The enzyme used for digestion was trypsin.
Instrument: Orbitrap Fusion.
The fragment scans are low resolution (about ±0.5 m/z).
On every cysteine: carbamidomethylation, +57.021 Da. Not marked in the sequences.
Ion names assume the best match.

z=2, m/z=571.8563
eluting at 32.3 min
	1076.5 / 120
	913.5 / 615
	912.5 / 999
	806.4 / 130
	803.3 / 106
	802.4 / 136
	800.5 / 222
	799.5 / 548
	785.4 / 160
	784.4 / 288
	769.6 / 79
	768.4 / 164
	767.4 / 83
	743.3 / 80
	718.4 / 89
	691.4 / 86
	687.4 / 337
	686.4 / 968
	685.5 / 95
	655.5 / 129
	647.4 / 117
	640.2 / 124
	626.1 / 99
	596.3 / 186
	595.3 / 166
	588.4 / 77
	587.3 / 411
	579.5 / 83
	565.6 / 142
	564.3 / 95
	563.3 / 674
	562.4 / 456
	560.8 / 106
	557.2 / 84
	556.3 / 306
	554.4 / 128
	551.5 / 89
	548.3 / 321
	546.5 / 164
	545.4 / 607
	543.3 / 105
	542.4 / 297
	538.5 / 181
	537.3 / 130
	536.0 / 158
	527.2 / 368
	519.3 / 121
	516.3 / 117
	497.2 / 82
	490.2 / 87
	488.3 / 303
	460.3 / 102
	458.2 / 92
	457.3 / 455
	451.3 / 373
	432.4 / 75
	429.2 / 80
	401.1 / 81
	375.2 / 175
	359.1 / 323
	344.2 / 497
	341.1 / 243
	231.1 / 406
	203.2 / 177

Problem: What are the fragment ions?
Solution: b_2 (231.1), b_3 (344.2), y_3 (375.2), a_4 (429.2), b_4 (457.3), b_4 M+1 (458.2), y_4 (488.3), b_5 (556.3), b_5 M+1 (557.2), y_5 (587.3), y_5 M+1 (588.4), b_6 (655.5), y_6 (686.4), y_6 M+1 (687.4), b_7 (768.4), y_7 (799.5), y_7 M+1 (800.5), y_8 (912.5), y_8 M+1 (913.5)

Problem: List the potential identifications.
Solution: TELIVVIVEK
How sure: 0.99

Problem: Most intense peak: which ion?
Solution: m/z 912.5 is y_8: the last 8 residues (LIVVIVEK), charge 1+.

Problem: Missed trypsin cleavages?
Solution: Missed sites: 0.